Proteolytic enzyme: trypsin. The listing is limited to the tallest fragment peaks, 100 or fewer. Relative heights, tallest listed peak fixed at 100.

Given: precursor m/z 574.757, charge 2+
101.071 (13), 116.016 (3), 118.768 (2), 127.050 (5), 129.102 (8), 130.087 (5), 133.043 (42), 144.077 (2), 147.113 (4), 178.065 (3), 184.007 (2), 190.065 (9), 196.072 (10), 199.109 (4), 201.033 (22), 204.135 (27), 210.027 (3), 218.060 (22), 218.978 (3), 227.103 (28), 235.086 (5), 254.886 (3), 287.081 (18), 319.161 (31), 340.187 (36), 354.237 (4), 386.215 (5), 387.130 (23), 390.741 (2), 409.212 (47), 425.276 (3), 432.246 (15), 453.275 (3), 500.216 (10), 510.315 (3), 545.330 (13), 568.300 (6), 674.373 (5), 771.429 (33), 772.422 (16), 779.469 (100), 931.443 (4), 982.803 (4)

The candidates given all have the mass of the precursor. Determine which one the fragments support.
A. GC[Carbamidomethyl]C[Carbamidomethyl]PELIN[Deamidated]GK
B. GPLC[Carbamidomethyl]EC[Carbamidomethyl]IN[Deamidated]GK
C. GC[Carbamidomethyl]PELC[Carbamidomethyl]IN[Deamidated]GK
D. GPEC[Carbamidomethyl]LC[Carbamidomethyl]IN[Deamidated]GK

GC[Carbamidomethyl]C[Carbamidomethyl]PELIN[Deamidated]GK, listed as A. Matched b and y ions by option: 9 for A, 4 for B, 6 for C and 4 for D.

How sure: almost certain
Matched peaks: 129.102 y1-H2O | 130.087 y1-NH3 | 133.043 immonium C(cam) | 147.113 y1 | 190.065 a2 | 204.135 y2 | 218.060 b2 | 319.161 y3 | 340.187 int PEL | 386.215 y7++ | 432.246 y4 | 453.275 int PELI | 500.216 int C[Carbamidomethyl]PEL | 545.330 y5 | 568.300 int PELIN[Deamidated] | 674.373 y6 | 771.429 y7